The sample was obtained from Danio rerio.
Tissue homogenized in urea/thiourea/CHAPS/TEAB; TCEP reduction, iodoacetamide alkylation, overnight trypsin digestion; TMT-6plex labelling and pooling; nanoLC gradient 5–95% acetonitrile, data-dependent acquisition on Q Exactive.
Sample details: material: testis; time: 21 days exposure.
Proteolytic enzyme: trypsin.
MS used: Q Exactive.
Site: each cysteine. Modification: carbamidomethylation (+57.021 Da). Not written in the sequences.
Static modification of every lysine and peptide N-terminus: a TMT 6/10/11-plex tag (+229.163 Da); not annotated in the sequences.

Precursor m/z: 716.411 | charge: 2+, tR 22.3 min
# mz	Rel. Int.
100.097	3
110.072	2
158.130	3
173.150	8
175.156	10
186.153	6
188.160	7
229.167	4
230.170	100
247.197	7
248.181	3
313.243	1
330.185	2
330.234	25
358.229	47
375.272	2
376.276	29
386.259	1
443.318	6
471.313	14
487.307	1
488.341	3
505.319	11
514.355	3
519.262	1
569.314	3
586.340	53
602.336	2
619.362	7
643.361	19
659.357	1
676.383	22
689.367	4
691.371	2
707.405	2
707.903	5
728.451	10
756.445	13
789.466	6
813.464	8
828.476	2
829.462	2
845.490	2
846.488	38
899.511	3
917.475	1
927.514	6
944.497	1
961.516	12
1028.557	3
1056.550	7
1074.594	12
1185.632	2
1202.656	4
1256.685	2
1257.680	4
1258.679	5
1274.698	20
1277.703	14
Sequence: QLDGLGNEK
Estimated probability: 0.99
Molecular formula: C56[13C]8H108N14[15N]2O20
Matched intensity: 79%
Cleavages seen: 8 of 8
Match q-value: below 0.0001
Annotated peaks:
mz,ion
230.170,intact tag
586.340,b3
358.229,b1
846.488,y6
376.276,y1
330.234,a1
676.383,y4
643.361,b4
471.313,b2
756.445,b5
1074.594,y8
961.516,y7
505.319,y2
728.451,a5
813.464,b6
619.362,y3
1056.550,b8
443.318,a2
927.514,b7
789.466,y5
707.903,p-NH3 2+
569.314,b3-NH3
1028.557,a8
899.511,a7
602.336,y3-NH3
829.462,y6-NH3
707.405,p-H2O 2+
828.476,y6-H2O
330.185,y4-NH3 2+
944.497,y7-NH3
487.307,y2-H2O
659.357,y4-NH3